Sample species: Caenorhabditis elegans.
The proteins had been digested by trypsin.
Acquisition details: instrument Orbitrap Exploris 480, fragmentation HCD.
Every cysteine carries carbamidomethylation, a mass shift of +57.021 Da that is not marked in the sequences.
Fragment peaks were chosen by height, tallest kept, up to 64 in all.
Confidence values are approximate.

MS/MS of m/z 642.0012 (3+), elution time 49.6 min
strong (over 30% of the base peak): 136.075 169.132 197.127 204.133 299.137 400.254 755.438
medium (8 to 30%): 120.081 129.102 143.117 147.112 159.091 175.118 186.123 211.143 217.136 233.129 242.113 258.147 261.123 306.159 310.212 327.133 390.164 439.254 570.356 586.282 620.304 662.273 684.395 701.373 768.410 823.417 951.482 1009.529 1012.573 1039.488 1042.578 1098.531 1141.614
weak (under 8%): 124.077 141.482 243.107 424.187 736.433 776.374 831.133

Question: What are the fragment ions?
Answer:
129.10  y1-H2O
136.08  immonium Y
147.11  y1
169.13  internal-PV-CO
186.12  y2-H2O
197.13  internal-PV
204.13  y2
211.14  internal-LP
233.13  internal-YP-CO
243.11  internal-ANG
261.12  internal-YP
299.14  a2
310.21  internal-LPV
327.13  b2
390.16  internal-PYE
400.25  y4
424.19  b3
570.36  y6
586.28  internal-PVPYE
620.30  b5
684.40  y7
701.37  y14^2+
755.44  y8
1012.57  y11
1141.61  y12

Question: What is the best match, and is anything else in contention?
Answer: YYPVPYESGLANGLPVGK
P(correct): 0.99

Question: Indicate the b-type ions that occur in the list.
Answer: b2, b3 and b5.

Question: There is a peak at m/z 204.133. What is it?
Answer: m/z 204.133 is labelled y2, which refers to the last 2 residues (GK), charge 1+.

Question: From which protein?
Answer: 32 kDa beta-galactoside-binding lectin (lec-1, P36573), residues 147 to 164.